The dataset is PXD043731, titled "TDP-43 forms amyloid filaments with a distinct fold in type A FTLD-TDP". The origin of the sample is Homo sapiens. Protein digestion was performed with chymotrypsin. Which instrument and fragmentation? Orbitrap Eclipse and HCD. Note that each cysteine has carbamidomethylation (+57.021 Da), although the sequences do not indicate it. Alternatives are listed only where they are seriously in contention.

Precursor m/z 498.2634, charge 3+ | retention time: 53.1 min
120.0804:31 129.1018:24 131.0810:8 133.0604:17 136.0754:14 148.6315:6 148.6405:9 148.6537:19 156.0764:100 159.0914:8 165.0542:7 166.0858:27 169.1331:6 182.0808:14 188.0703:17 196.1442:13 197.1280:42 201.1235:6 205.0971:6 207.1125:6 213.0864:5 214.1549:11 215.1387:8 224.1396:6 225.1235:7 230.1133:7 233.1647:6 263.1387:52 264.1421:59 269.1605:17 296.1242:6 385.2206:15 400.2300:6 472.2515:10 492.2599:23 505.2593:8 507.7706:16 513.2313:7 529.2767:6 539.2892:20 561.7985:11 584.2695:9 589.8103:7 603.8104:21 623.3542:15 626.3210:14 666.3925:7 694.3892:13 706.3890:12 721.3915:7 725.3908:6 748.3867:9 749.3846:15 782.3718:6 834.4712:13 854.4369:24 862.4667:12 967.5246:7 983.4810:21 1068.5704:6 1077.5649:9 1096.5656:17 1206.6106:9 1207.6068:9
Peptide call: QLEIRAPTADEIH, probability 99%
Molecular formula: C64H105N19O22
Calculated monoisotopic mass: 1491.7682 Da
Mass error: +0.1 ppm
Intensity explained: 33%
Peptide ends: one end was not made by the enzyme
Stretches of unproven order: Q1-L2, R5-A6, P7-T8, D10-E11
Peak labels: y1 156.0764, y2 269.1605, y4 513.2313, y5 584.2695, y7 782.3718, y9(2+) 505.2593, y10(2+) 561.7985, y11(2+) 626.3210, b2-H2O 224.1396, b2-NH3 225.1235, b5-NH3 623.3542, b6-NH3 694.3892, b10-H2O 1077.5649, b10-H2O(2+) 539.2892, b11-H2O 1206.6106, b11-NH3 1207.6068, b11-H2O(2+) 603.8104, a2 214.1549, parent-H2O(3+) 492.2599